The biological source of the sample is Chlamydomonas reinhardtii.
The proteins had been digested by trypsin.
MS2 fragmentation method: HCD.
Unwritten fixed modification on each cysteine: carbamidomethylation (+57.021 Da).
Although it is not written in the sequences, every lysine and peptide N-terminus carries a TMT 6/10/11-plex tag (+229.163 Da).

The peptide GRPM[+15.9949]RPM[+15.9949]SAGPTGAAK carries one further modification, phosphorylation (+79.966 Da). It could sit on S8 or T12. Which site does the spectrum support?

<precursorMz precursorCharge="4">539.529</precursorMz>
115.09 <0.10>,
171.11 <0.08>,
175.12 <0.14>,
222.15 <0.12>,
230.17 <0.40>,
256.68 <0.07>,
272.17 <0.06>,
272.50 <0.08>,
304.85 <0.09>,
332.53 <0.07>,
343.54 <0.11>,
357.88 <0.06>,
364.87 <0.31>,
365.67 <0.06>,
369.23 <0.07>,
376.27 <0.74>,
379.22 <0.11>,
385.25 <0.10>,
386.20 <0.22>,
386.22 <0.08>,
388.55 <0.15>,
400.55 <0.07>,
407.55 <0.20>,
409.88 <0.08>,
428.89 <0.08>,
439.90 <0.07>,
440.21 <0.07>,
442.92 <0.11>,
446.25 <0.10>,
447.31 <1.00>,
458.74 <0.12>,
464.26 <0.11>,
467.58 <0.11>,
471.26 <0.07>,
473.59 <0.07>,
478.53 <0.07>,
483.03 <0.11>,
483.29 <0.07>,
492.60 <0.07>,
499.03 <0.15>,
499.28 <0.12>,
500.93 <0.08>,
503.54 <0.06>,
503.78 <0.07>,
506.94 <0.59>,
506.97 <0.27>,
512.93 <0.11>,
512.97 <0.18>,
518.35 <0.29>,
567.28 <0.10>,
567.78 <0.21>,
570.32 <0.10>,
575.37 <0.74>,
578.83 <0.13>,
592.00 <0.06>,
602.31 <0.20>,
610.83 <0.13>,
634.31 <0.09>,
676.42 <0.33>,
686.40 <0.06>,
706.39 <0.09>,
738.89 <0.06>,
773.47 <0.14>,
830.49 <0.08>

Site assignment: S8 (GRPM[+15.9949]RPM[+15.9949]S[+79.9663]AGPTGAAK). S8 fits y5 at 676.42, y6 at 773.47 and y7 at 830.49; the alternative, T12, fails to.

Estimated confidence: 0.98
Matched peaks: 222.15 is b2++, 230.17 is intact tag, 376.27 is y1, 447.31 is y2, 518.35 is y3, 575.37 is y4, 676.42 is y5, 773.47 is y6, 830.49 is y7